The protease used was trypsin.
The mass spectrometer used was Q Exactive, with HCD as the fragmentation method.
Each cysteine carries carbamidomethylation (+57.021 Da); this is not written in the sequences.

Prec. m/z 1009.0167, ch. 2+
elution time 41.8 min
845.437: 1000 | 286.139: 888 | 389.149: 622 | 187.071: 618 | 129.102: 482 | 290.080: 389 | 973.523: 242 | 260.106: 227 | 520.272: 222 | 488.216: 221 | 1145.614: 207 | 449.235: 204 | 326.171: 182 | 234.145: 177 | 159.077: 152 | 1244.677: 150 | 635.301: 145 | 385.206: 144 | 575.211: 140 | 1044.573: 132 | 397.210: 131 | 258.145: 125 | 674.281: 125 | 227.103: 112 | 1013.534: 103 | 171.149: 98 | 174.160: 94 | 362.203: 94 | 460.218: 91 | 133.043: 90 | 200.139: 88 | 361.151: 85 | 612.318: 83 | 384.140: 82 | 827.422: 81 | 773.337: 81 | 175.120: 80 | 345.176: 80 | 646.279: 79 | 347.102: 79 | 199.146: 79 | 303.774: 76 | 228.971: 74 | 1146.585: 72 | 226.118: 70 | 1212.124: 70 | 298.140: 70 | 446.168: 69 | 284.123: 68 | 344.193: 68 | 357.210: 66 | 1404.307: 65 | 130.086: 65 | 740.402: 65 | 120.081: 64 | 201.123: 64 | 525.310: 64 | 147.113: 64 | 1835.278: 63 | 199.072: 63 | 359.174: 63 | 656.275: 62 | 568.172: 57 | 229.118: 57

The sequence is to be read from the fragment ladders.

The 2+ precursor ion, m/z 1009.0167, has neutral mass 2016.019 Da.

y ladder, starting at 19.018 for water plus a proton, read from the C-terminus:
y1 147.113: +128.095 = K
y2 234.145: +87.032 = S
y3 362.203: +128.058 = Q
y4 449.235: +87.032 = S
y5 520.272: +71.037 = A
y6 635.301: +115.029 = D
y8 845.437: +210.136 = a gap (could be L/I + P, in either order)
y9 973.523: +128.086 = K
y10 1044.573: +71.050 = A
y11 1145.614: +101.041 = T
y12 1244.677: +99.063 = V
From the final y ion to the full peptide (MH+): 772.35 = an unresolved gap

Here is the b series, read from the N-terminus and starting from a proton (1.007):
b 187.071: +186.064 = a gap (could be W, or A + D, or E + G, in either order)
b 286.139: +99.068 = V
b 385.206: +99.067 = V
b 674.281: +289.075 = a gap (could be C(+57.02) + E, in either order)

From b 674.281, y 1244.677 and the neutral mass: 99.08 = V

From these steps alone: <186.064>VV<289.075>VVTAK<210.136>DASQSK.

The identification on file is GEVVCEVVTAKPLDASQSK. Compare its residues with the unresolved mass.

186.064 Da is GE, whose residues add up to 186.064.
289.075 Da is C[+57.0215]E, whose residues add up to 289.073.
210.136 Da is PL, whose residues add up to 210.137.
The peptide's calculated mass is 2016.020 Da.

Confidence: confident
Peaks accounted for: 147.113 y1, 234.145 y2, 362.203 y3, 449.235 y4, 520.272 y5, 635.301 y6, 845.437 y8, 973.523 y9, 1044.573 y10, 1145.614 y11, 1244.677 y12, 187.071 b2, 286.139 b3, 385.206 b4, 674.281 b6, 129.102 y1-H2O, 130.086 y1-NH3, 344.193 y3-H2O, 345.176 y3-NH3, 827.422 y8-H2O, 656.275 b6-H2O, 159.077 a2, 258.145 a3, 357.210 a4, 200.139 AK internal, 201.123 VT internal, 229.118 EV internal, 260.106 VC internal, 290.080 CE internal, 326.171 PLD internal, 359.174 VVC internal, 389.149 VCE internal, 397.210 PLDA internal, 488.216 EVVC internal, 133.043 imm C(cam)